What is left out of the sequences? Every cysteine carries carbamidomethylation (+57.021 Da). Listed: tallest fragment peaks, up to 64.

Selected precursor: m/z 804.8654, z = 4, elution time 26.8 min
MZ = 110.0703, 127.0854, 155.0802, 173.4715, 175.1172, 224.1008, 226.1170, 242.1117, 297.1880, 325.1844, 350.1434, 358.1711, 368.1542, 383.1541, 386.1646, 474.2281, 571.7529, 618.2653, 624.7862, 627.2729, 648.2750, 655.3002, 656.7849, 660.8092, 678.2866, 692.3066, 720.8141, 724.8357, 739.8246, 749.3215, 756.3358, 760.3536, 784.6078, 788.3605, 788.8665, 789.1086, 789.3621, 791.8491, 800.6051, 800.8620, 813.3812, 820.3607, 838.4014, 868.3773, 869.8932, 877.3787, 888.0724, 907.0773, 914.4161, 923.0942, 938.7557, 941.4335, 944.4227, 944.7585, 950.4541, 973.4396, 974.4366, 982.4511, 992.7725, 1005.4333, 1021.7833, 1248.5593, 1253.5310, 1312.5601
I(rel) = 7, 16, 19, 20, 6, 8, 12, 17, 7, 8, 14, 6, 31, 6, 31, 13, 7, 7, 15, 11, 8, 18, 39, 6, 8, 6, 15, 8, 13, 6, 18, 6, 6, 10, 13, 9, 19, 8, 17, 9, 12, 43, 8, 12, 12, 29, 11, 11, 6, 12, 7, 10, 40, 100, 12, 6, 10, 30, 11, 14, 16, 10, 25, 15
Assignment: GPSGSP(+15.99)GPDGNKGEPGAVGAAGAP(+15.99)GHQGAAGM(+15.99)P(+15.99)GER [70%]
What each peak is: immonium H at 110.0703 | a2 at 127.0854 | b2 at 155.0802 | y1 at 175.1172 | b3-H2O at 224.1008 | internal-PGA at 226.1170 | b3 at 242.1117 | internal-PGAV at 325.1844 | a5 at 358.1711 | b5-H2O at 368.1542 | internal-P(+15.99)GPD at 383.1541 | b5 at 386.1646 | y4 at 474.2281 | y11++ at 571.7529 | b14-H2O++ at 618.2653 | y13-CH4SO++ at 624.7862 | b14++ at 627.2729 | y13-NH3++ at 648.2750 | y22+++ at 655.3002 | y13++ at 656.7849 | y6 at 678.2866 | y14++ at 692.3066 | y15++ at 720.8141 | b17++ at 739.8246 | y7 at 749.3215 | y16++ at 756.3358 | b18++ at 789.3621 | y17++ at 791.8491 | prec-NH3++++ at 800.6051 | prec-NH3++++ iso1 at 800.8620 | y9-CH4SO at 813.3812 | y8 at 820.3607 | y19++ at 869.8932 | y9 at 877.3787 | y10-CH4SO at 941.4335 | y31+++ at 944.4227 | y31+++ iso1 at 944.7585 | y22-CH4SO++ at 950.4541 | y32+++ at 973.4396 | y22++ at 982.4511 | y10 at 1005.4333 | y13-CH4SO at 1248.5593 | b14 at 1253.5310 | y13 at 1312.5601

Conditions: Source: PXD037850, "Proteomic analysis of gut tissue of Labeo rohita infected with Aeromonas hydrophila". Organism of origin: Labeo rohita. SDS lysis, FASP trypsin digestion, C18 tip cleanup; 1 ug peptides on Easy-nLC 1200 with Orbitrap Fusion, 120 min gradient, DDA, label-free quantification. Recorded for this sample: material: intestine tissue; treatment: vehicle (PBS injection); time: 48 hours post infection. Digested with trypsin. Setup: Orbitrap Fusion, HCD.